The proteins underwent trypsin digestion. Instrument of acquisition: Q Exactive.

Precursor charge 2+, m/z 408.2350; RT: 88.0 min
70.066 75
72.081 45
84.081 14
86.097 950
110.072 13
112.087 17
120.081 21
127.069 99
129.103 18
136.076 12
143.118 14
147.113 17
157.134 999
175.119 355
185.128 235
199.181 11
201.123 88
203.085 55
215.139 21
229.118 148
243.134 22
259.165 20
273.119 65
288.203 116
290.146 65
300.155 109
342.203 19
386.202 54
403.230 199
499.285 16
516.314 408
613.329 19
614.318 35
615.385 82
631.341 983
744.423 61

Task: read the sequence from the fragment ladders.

The precursor, m/z 408.2350 with charge state 2+, has neutral mass 814.455 Da.

y fragments, read from the C-terminus, starting with one water and one proton (19.018):
y1 175.119: +156.101 = R
y2 290.146: +115.027 = D
y3 403.230: +113.084 = L/I
y4 516.314: +113.084 = L/I
y5 631.341: +115.027 = D
y6 744.423: +113.082 = L/I
From the final y ion to the whole peptide (MH+): 71.04 = A

b fragments, read from the N-terminus, starting with one proton (1.007):
b2 185.128: +184.121 = a gap that could be A + L/I
b3 300.155: +115.027 = D

Spectrum assigned to ALDLLDR (calc. 814.455 Da). Caveat: nothing in these steps tells L from I.

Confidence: firm
Fragment assignments: Imm-L/I (86.10) | Imm-R-NH3 (112.09) | a2 (157.13) | y1 (175.12) | b2 (185.13) | internal LD-CO (201.12) | internal LD (229.12) | y2-NH3 (273.12) | y2 (290.15) | b3 (300.16) | internal LDL (342.20) | y3-NH3 (386.20) | y3 (403.23) | y4-NH3 (499.29) | y4 (516.31) | y5-H2O (613.33) | y5-NH3 (614.32) | y5 (631.34) | y6 (744.42)